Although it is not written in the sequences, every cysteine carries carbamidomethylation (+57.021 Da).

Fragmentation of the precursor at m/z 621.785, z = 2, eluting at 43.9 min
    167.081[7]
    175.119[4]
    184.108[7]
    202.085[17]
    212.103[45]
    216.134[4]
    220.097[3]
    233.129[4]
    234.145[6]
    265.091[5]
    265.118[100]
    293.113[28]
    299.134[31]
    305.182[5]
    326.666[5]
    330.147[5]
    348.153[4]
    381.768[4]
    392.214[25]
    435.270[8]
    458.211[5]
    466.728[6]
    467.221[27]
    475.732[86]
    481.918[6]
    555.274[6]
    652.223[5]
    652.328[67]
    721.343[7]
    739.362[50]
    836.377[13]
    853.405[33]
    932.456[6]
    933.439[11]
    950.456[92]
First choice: YEPNSPYSASK, probability 0.99
PTMs: none
Molecular formula: C55H79N13O20
Calculated monoisotopic mass: 1241.5564 Da
Bonds covered: 8 of 10
Interpreted peaks: {"234.145": "y2 +SK", "305.182": "y3 +A", "392.214": "y4 +S", "555.274": "y5 +Y", "652.328": "y6 +P", "326.666": "y6^2", "739.362": "y7 +S", "853.405": "y8 +N", "950.456": "y9 +P", "475.732": "y9^2", "293.113": "b2 +YE", "216.134": "y2-18", "836.377": "y8-17", "933.439": "y9-17", "466.728": "y9-18^2", "467.221": "y9-17^2", "265.118": "a2", "184.108": "internal PN-28", "212.103": "internal PN", "299.134": "internal PNS", "330.147": "internal SPY-18", "348.153": "internal SPY"}

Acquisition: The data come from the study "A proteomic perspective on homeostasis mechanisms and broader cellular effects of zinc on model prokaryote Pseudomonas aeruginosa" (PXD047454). The sample originates from Pseudomonas aeruginosa PAO1. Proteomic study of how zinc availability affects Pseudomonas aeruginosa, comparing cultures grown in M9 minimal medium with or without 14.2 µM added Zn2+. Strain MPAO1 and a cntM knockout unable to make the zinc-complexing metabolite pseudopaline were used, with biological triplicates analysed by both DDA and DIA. The sample: material: cells; medium: M9 minimal medium; time: 16 h (mid-log phase). The protease here was trypsin. Spectrometer: Q Exactive.